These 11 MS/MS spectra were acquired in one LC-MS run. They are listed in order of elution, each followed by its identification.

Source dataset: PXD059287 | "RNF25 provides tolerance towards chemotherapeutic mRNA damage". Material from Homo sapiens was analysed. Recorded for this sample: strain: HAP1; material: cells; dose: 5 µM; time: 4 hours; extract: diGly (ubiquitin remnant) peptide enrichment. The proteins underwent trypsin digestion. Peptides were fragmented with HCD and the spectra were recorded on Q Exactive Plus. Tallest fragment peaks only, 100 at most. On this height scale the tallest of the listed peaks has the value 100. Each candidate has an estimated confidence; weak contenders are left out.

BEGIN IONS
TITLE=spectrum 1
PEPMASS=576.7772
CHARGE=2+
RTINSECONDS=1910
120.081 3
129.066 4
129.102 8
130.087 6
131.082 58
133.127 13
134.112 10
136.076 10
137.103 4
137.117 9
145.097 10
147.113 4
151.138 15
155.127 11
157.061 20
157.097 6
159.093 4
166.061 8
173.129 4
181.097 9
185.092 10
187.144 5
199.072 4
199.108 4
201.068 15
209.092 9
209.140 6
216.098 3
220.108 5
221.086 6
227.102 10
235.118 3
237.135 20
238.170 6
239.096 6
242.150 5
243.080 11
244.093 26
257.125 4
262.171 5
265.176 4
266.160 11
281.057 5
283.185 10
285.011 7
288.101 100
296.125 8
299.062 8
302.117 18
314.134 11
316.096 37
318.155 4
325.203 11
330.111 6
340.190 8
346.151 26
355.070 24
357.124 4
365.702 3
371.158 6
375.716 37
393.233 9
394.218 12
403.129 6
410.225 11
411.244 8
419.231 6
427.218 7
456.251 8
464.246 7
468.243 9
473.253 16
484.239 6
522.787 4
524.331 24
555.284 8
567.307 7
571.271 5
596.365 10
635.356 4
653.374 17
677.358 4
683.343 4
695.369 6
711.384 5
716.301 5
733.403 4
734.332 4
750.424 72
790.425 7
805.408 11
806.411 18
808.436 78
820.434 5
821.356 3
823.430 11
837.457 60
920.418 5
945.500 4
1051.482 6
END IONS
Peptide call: SC[+125.0477]SPELQQK[+8.0142]
Chance of being right: 90%
Fragment assignments: a2 288.101; y6 750.424; y7 837.457; b2 316.096; y6++ 375.716; y4 524.331; y5 653.374; y3-NH3 394.218; y7-H2O++ 410.225; y2-NH3 266.160; y1 155.127; int. SPE 314.134; y2 283.185; int. PELQ 468.243; y3-H2O 393.233; y1-H2O 137.117; y3 411.244; int. SPE-H2O 296.125; int. SPEL 427.218; y7++ 419.231; b3 403.129; y7-NH3 820.434; y6-NH3 733.403; y5-H2O 635.356; y2-H2O 265.176

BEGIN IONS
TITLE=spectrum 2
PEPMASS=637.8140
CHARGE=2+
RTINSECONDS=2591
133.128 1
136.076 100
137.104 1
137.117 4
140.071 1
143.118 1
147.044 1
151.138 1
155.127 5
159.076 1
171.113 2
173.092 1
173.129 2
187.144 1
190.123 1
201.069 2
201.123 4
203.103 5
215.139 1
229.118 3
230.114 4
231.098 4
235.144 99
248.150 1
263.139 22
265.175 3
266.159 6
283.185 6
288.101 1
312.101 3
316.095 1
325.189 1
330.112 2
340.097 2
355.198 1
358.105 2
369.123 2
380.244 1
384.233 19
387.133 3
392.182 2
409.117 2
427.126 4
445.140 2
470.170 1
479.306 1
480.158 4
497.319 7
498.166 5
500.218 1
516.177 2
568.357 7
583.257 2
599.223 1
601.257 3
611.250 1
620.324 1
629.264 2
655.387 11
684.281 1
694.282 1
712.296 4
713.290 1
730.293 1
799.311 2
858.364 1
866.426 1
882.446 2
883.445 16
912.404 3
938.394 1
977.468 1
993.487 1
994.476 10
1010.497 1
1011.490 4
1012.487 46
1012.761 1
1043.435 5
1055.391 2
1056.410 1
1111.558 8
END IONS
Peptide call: YVEC[+125.0477]SALTQK[+8.0142]
Chance of being right: 90%
Fragment assignments: immonium Y 136.076; a2 235.144; y8 1012.487; b2 263.139; y3 384.233; y7 883.445; y6 655.387; y8-H2O 994.476; y9 1111.558; y4 497.319; y5 568.357; y2-NH3 266.159; y2 283.185; y1 155.127; y1-H2O 137.117; int. TQ 230.114; int. EC[+125.0477]S-H2O 427.126; int. VE-CO 201.123; int. VE 229.118; int. C[+125.0477]SA 387.133; y2-H2O 265.175; int. EC[+125.0477]SA 516.177; b3 392.182; int. C[+125.0477]SA-H2O 369.123; int. EC[+125.0477]-CO 330.112; int. EC[+125.0477]S 445.140; int. EC[+125.0477] 358.105; int. EC[+125.0477]-H2O 340.097; int. C[+125.0477]S 316.095; int. LT 215.139; y4-H2O 479.306; int. LT-CO 187.144; int. C[+125.0477]S-CO 288.101; y7-NH3 866.426; int. SA 159.076; int. C[+125.0477]SAL 500.218

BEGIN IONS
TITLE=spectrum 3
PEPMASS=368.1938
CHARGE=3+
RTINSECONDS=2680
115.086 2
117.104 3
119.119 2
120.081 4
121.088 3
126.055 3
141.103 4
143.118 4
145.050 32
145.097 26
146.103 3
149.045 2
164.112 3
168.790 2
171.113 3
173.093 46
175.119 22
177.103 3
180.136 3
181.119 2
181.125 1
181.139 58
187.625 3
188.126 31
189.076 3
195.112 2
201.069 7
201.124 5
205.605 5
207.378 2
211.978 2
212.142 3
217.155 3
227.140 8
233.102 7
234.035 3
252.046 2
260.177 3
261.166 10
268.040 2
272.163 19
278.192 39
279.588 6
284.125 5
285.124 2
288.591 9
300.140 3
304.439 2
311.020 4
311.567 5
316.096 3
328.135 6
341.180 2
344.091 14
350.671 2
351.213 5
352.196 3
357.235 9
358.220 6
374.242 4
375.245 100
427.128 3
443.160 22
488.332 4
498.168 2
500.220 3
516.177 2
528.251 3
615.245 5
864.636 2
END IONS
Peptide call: TAVC[+125.0477]DIPPR[+6.0201]
Chance of being right: 90%
Fragment assignments: y3 375.245; y1 181.139; b2 173.093; y2 278.192; y3++ 188.126; a2 145.097; int. VC[+125.0477]D 443.160; b3 272.163; int. C[+125.0477]D 344.091; y2-NH3 261.166; y3-H2O 357.235; int. VC[+125.0477] 328.135; y3-NH3 358.220; b5 615.245; int. AV-CO 143.118; y4 488.332; int. VC[+125.0477]-CO 300.140; int. C[+125.0477]D-CO 316.096; y1-NH3 164.112; int. AV 171.113; a2 isotope 146.103; b4 500.220; int. PP 195.112

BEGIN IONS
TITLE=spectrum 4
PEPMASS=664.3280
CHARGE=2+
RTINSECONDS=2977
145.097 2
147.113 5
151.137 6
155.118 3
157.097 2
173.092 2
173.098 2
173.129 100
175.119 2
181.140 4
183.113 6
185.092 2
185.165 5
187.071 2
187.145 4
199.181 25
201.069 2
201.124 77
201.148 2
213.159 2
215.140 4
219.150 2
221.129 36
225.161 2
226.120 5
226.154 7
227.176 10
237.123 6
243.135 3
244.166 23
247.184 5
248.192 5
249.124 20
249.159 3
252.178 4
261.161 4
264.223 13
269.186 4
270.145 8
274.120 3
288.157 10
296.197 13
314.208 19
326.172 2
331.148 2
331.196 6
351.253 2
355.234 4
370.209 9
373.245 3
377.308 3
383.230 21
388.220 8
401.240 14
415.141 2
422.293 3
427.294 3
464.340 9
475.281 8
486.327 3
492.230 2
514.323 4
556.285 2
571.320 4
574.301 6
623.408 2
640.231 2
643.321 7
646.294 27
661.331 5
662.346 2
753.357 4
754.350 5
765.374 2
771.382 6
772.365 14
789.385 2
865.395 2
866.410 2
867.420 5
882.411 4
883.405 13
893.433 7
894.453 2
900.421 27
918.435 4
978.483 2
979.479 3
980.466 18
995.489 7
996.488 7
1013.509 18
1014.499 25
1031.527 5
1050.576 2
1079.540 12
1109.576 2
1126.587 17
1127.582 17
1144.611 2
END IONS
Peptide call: TFVSGAC[+125.0477]DASIK[+4.0251]
Chance of being right: 85%
Competing matches: none of these (15%)
Fragment assignments: a2 221.129; b2 249.124; y9 980.466; y2 264.223; y10 1079.540; y8 893.433; y1 151.137; y4 422.293; y6 765.374; y3 351.253

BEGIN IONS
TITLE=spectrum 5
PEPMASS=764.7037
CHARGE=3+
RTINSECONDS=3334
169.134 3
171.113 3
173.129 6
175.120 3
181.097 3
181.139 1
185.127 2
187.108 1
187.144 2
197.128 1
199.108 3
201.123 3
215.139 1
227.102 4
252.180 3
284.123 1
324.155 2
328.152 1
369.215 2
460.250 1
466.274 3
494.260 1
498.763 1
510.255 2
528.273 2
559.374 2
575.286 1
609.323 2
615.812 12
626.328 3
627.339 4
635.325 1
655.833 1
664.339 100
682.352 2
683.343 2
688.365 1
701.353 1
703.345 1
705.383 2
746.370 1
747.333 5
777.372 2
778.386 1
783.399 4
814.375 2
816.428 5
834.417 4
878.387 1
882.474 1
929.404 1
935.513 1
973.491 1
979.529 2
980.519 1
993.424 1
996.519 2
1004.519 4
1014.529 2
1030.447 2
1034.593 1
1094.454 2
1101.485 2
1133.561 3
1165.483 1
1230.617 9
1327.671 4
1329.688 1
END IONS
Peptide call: IPSAVGYQPTLATDMGTM(+15.99)QER(+10.01)
Chance of being right: 90%
Fragment assignments: b8 816.428; y6 747.333; b10-H2O 996.519; y1 185.127; y9 1094.454; y9-CH4SO 1030.447; y10-CH4SO 1101.485; y7-CH4SO 814.375; b4 369.215; b10 1014.529; b7 688.365; y7 878.387; y10 1165.483; y8-CH4SO 929.404

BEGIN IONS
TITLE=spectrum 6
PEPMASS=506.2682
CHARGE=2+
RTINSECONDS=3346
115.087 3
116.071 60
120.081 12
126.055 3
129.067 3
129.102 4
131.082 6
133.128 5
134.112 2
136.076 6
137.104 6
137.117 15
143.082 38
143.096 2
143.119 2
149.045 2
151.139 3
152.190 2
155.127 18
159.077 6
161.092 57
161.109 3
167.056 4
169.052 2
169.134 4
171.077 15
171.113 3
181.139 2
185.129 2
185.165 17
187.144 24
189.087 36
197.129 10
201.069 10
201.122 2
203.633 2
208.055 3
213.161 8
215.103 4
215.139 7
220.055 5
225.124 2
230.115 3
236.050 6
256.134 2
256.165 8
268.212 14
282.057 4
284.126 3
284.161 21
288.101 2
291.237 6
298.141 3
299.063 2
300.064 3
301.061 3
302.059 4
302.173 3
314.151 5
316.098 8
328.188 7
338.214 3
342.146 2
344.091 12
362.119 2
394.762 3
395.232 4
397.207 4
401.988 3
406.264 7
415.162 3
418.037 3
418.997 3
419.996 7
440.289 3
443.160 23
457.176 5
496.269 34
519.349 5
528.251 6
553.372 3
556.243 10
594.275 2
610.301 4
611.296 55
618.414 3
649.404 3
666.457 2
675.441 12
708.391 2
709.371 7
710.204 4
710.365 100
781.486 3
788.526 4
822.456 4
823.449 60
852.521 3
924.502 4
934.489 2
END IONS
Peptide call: STIVDC[+125.0477]LK[+8.0142]
Chance of being right: 90%
Fragment assignments: y5 710.365; y6 823.449; a2 161.092; y4 611.296; b2 189.087; y3 496.269; int. TI-CO 187.144; int. VDC[+125.0477] 443.160; b3-H2O 284.161; y1 155.127; int. IV-CO 185.165; y1-H2O 137.117; b2-H2O 171.077; y2 268.212; int. DC[+125.0477] 344.091; int. TI-H2O 197.129; int. IVDC[+125.0477] 556.243; int. IV 213.161; int. DC[+125.0477]-CO 316.098; int. TI 215.139; int. IVD 328.188; int. DC[+125.0477]L 457.176; int. VD 215.103; y7 924.502; b3 302.173; y4-NH3 594.275; int. C[+125.0477]L 342.146

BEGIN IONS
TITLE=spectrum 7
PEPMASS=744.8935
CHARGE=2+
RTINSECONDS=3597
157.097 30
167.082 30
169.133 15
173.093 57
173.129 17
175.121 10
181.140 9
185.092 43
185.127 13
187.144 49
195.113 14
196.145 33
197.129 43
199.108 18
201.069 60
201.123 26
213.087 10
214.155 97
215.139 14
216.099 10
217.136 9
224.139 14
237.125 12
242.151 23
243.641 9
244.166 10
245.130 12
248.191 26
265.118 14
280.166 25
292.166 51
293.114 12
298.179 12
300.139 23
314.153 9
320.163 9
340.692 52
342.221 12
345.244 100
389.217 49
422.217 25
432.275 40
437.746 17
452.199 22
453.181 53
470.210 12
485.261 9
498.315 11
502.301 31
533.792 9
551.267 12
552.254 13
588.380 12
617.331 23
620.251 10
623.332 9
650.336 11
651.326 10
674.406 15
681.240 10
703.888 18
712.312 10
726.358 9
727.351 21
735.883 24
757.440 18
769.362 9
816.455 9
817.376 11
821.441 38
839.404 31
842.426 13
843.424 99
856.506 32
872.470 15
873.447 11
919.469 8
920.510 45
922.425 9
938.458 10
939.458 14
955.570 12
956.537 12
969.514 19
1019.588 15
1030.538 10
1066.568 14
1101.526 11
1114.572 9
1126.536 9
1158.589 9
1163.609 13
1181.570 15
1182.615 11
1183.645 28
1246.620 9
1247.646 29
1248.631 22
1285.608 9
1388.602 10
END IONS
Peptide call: QIC[+125.0477]VVM[+15.9949]LESPPK[+4.0251]
Chance of being right: 90%
Fragment assignments: y3 345.244; a2 214.155; b3-NH3 453.181; y8 920.510; y4 432.275; y7 821.441; y8-CH4SO 856.506; y10 1247.646; y10-CH4SO 1183.645; y2 248.191; p-H2O++ 735.883; b2 242.151; b3-H2O 452.199; y7-CH4SO 757.440; y6 674.406; y9 1019.588; b2-H2O 224.139; b4-NH3 552.254; b3 470.210; b4-H2O 551.267; b5-H2O 650.336; b5-NH3 651.326; b9-H2O 1126.536

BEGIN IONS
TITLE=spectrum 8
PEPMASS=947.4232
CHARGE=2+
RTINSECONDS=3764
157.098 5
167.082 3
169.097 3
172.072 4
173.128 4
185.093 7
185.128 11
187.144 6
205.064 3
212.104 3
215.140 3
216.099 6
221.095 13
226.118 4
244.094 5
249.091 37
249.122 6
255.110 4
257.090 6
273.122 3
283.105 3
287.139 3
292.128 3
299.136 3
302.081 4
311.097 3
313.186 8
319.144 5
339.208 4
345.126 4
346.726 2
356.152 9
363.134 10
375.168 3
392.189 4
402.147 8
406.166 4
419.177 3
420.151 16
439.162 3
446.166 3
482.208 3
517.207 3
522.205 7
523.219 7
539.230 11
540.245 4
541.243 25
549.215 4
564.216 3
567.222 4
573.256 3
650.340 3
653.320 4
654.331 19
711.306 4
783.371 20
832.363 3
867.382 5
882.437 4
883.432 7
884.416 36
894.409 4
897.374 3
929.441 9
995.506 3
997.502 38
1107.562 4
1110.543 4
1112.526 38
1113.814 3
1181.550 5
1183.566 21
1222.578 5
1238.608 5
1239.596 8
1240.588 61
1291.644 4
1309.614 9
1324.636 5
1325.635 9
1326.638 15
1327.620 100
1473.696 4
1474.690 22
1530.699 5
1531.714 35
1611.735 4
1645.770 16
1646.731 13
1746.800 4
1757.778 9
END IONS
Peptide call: M[+15.9949]TNGFSGADLTEIC[+125.0477]QR[+10.0083]
Chance of being right: 90%
Fragment assignments: y11 1327.620; y10 1240.588; y8 1112.526; y7 997.502; b2 249.091; y6 884.416; y13 1531.714; y3 541.243; y12 1474.690; y9 1183.566; y5 783.371; y4 654.331; y14 1645.770; b4 420.151; a2 221.095; a5 539.230; y1 185.128; b3 363.134; y11-H2O 1309.614; b4-H2O 402.147; y2 313.186; b2-CH4SO 185.093; int. LT-CO 187.144; int. TN 216.099; y6-NH3 867.382; int. GAD 244.094; y10-H2O 1222.578; int. NG 172.072; int. TNG-H2O 255.110; b3-H2O 345.126; b5-H2O 549.215; b5 567.222; y15 1746.800; int. LT 215.140; b3-CH4SO 299.136; int. TNG 273.122; int. GFS 292.128

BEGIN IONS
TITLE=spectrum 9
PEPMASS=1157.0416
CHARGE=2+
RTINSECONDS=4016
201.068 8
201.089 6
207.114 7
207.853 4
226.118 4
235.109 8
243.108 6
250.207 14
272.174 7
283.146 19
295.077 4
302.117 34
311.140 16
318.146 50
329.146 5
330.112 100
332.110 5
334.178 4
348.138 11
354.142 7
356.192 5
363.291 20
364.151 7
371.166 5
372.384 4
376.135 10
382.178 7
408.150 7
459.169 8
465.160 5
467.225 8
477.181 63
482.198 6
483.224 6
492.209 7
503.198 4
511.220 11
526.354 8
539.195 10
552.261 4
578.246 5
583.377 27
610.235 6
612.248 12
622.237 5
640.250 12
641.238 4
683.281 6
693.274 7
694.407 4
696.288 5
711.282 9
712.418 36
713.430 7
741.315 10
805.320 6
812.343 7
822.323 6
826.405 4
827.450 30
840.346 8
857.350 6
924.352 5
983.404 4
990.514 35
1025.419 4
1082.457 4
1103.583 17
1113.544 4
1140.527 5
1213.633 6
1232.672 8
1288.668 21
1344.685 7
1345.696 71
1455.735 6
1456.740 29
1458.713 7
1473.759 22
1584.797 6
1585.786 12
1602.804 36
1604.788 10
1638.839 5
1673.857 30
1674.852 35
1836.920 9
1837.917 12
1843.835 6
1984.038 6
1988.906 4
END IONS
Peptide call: TC[+125.0477]FYAEQGGQIYDEGYLVK[+4.0251]
Chance of being right: 90%
Fragment assignments: b2 330.112; y12 1345.696; b3 477.181; y14 1602.804; y6 712.418; y8 990.514; y15 isotope 1674.852; a2 302.117; y15 1673.857; y7 827.450; y13-NH3 1456.740; y5 583.377; y13 1473.759; y11 1288.668; y3 363.291; int. FY-CO 283.146; y9 1103.583; int. FY 311.140; y2 250.207; b4 640.250; y16 isotope 1837.917; y14-NH3 1585.786; a4 612.248; int. C[+125.0477]F-CO 348.138; int. FYAE 511.220; int. C[+125.0477]F 376.135; int. C[+125.0477]FY 539.195; y16 1836.920; b5 711.282; b3-H2O 459.169; int. YA 235.109; y4 526.354; int. YAE 364.151; int. FYA 382.178; int. YA-CO 207.114; int. YAEQ 492.209; b5-H2O 693.274; y13-H2O 1455.735; b6-H2O 822.323; int. QGG 243.108; int. C[+125.0477]FYA 610.235; y14-H2O 1584.797; int. AE 201.089; y10-H2O 1213.633; int. AEQ 329.146; int. QGGQ 371.166; int. GGQI 356.192; int. YDEG 465.160; b4-H2O 622.237; y6-H2O 694.407; b8 1025.419; int. GYL 334.178

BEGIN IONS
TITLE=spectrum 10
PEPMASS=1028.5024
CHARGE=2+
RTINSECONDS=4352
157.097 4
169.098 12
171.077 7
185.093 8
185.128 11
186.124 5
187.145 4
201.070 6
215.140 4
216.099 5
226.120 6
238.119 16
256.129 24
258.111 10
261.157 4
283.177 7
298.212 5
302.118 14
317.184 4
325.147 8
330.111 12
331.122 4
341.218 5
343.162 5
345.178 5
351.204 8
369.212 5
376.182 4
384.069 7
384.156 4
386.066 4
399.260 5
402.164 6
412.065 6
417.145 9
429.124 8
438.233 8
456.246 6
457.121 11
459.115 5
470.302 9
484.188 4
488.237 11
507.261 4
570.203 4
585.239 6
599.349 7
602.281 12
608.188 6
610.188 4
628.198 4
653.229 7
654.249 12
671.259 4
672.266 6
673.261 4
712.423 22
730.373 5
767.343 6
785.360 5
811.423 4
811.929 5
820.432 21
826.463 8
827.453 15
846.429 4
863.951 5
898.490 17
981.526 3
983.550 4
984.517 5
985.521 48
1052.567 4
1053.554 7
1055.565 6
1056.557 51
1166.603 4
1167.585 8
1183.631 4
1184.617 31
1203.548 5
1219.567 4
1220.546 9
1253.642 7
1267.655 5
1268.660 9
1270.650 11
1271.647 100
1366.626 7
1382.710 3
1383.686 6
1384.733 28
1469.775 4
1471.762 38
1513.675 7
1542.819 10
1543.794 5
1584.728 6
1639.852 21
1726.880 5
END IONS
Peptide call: TC[+125.0477]SPASLSQASADLEATLR[+10.0083]
Chance of being right: 90%
Fragment assignments: y12 1271.647; y10 1056.557; y9 985.521; y14 1471.762; y11 1184.617; y13 1384.733; int. SPA 256.129; y6 712.423; y16++ 820.432; y16 1639.852; y8 898.490; int. SPA-H2O 238.119; y7 827.453; a2 302.118; b2 330.111; b6-H2O 654.249; int. PA 169.098; y1 185.128; y15 1542.819; y4 470.302; b3 417.145; y11-NH3 1167.585; int. SP 185.093; y12-H2O 1253.642; int. PASLS 456.246; b5 585.239; b7-H2O 767.343; b6 672.266; y17 1726.880; y17++ 863.951; int. PASL 369.212; y3 399.260; y2 298.212; int. SPAS 343.162; y16-H2O++ isotope 811.929; b7 785.360; int. SQ 216.099; int. SP-CO 157.097; y11-H2O 1166.603; int. TL 215.140; int. TL-CO 187.145; y16-H2O++ 811.423; int. C[+125.0477]SPA 484.188

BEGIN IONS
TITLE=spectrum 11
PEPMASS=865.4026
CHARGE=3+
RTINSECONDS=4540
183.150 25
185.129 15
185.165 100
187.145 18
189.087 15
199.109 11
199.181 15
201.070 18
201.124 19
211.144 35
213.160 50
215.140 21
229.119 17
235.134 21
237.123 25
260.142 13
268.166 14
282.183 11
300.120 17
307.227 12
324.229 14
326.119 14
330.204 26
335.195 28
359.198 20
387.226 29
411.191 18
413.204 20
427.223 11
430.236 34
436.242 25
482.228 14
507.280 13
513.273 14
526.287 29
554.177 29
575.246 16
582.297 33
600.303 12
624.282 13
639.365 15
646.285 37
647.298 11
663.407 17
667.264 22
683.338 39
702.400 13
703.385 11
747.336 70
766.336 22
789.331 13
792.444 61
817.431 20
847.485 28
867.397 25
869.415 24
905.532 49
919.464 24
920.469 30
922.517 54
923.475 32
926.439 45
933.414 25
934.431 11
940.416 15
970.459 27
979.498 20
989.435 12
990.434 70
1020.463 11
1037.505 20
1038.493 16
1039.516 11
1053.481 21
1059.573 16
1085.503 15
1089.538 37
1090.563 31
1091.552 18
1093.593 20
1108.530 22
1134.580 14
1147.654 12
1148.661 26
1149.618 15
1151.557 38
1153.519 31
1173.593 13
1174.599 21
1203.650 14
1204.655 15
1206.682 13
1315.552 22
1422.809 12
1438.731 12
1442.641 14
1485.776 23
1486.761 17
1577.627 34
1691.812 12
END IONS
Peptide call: LVSSPC[+125.0477]C[+125.0477]IVTSTYGWTANM[+15.9949]ER[+10.0083]
Chance of being right: 90%
Fragment assignments: a2 185.165; y8 990.434; y6 747.336; b2 213.160; y8-CH4SO 926.439; y6-CH4SO 683.338; y5 646.285; y9 1153.519; int. PC[+125.0477]C[+125.0477] 554.177; b4 387.226; y7 933.414; y7-CH4SO 869.415; int. PC[+125.0477]C[+125.0477]I 667.264; b8 1053.481; y4 575.246; y1 185.129; y12 1442.641; b3-H2O 282.183